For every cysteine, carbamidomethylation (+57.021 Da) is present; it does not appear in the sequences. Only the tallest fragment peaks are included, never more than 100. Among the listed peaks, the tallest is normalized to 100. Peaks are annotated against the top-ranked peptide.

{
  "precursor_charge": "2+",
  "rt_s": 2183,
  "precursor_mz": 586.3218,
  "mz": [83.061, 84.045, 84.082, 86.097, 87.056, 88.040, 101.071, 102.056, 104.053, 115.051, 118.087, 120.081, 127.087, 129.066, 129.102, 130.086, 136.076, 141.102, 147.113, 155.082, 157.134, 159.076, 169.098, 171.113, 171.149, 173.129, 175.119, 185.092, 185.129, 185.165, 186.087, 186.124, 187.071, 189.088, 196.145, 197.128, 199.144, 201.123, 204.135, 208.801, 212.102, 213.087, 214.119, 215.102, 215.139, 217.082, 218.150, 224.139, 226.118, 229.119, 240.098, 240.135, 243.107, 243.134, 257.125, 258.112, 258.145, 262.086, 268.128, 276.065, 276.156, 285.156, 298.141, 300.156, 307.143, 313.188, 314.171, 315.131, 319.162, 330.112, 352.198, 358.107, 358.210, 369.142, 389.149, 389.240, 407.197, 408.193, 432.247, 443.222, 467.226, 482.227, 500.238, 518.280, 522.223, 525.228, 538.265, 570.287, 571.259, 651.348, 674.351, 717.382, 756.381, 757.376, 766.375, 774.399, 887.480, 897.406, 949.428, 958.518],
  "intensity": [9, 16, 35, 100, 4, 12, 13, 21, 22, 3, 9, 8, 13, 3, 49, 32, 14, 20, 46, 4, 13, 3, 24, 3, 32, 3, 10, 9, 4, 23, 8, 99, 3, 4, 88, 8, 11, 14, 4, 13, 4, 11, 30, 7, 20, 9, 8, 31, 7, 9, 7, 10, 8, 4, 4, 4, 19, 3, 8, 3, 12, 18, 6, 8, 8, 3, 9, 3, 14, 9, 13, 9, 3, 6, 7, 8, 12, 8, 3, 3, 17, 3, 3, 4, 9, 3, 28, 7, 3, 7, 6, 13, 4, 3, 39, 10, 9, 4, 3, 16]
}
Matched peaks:
* 84.045 = immonium E-H2O
* 84.082 = immonium K-NH3
* 86.097 = immonium L/I
* 87.056 = a1
* 101.071 = immonium Q
* 102.056 = immonium E
* 129.102 = y1-H2O
* 130.086 = y1-NH3
* 147.113 = y1
* 186.124 = a2
* 214.119 = b2
* 258.145 = y2-H2O
* 268.128 = b3-NH3
* 276.156 = y2
* 285.156 = b3
* 313.188 = int(AIQ)
* 389.240 = y3
* 500.238 = int(QELE)
* 518.280 = y4
* 757.376 = y6-NH3
* 766.375 = b7-NH3
* 774.399 = y6
* 887.480 = y7
* 958.518 = y8
Candidates: {"NVAIQQELEK": "almost certain, 99%"}
Modified residues: none
Elemental formula: C50H86N14O18
Calculated mass: 1170.6245 Da
Error: +3.9 ppm
Bond coverage: 7 of 9
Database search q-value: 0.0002
Source protein: STAM binding protein (STAMBP, A0ABI7XGZ9)
Taxon: Felis catus
Measured neutral mass: 1170.629 Da

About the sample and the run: The sample originates from Felis catus. The peptides come from proteins digested with trypsin. Run on Q Exactive HF, fragmented with HCD.